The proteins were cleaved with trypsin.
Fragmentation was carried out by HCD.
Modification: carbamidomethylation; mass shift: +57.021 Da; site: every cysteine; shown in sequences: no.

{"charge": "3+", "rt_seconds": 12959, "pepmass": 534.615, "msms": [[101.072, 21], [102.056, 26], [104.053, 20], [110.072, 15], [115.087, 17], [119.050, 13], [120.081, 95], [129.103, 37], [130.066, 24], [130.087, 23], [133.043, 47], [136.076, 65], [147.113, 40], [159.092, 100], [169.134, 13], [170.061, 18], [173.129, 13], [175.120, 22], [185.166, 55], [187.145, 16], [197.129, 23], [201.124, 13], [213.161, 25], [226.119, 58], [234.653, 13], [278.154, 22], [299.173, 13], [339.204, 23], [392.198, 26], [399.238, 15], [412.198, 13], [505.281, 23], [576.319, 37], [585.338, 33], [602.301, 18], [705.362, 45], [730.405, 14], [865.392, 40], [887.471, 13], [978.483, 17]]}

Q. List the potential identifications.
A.
1) VLWPQLCEALNMK, probability 0.99

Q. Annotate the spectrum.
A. immonium Q at 101.072 | immonium E at 102.056 | immonium M at 104.053 | y1-H2O at 129.103 | y1-NH3 at 130.087 | immonium C(cam) at 133.043 | y1 at 147.113 | immonium W at 159.092 | a2 at 185.166 | b2 at 213.161 | int(PQ) at 226.119 | y2 at 278.154 | int(ALN) at 299.173 | int(PQL) at 339.204 | y3 at 392.198 | b3 at 399.238 | int(WPQ) at 412.198 | y4 at 505.281 | y5 at 576.319 | y10²⁺ at 602.301 | y6 at 705.362 | y7 at 865.392 | y8 at 978.483